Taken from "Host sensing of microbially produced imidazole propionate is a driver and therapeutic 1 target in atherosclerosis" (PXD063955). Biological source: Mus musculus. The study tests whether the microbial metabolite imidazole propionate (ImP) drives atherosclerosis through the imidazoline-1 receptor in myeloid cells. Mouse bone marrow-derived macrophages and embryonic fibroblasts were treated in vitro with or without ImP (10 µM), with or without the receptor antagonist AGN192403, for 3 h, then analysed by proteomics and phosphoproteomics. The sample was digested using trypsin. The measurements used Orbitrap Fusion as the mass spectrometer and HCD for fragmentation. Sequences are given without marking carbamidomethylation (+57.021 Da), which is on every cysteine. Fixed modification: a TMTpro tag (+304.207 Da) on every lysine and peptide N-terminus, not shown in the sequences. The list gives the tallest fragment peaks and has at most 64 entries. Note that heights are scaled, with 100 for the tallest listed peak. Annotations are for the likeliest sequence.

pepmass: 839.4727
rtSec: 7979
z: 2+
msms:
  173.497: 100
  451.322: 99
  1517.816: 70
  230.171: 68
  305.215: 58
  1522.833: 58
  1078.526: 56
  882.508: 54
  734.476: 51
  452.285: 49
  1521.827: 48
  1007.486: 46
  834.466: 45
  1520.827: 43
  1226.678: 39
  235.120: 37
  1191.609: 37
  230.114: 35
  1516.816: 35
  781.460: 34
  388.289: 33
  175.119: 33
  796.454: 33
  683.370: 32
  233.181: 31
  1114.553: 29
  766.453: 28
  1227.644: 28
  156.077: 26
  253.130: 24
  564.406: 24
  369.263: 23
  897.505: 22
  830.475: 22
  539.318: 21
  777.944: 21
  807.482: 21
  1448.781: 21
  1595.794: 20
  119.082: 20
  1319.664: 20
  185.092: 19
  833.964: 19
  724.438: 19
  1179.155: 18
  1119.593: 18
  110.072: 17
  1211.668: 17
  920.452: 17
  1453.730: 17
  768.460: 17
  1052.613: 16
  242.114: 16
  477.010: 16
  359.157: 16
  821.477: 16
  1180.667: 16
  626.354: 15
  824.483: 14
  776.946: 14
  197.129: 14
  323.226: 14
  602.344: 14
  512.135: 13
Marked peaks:
- 451.322: y1 +K
- 564.406: y2 +I
- 724.438: y3 +C
- 781.460: y4 +G
- 882.508: y5 +T
- 1052.613: y7 +GI
- 1226.678: y9 +SS
- 452.285: b1 +F
- 539.318: b2 +S
- 626.354: b3 +S
- 683.370: b4 +G
- 796.454: b5 +I
- 897.505: b6 +T
- 1114.553: b8 +GC
- 1227.644: b9 +I
- 768.460: a5
- 830.475: precursor-H2O 2+
- 305.215: tag ion
First choice: FSSGITGCIK
Confidence in the match: fairly confident, 90%
Mods: only the fixed ones | Chemical formula: C62[13C]14H126N14[15N]4O21S | Monoisotopic mass: 1676.9417 Da | Cleavages seen: 9 of 9 | Protein match: Basement membrane-specific heparan sulfate proteoglycan core protein (Hspg2, Q05793) | Species: Mus musculus | Stretches of unproven order: none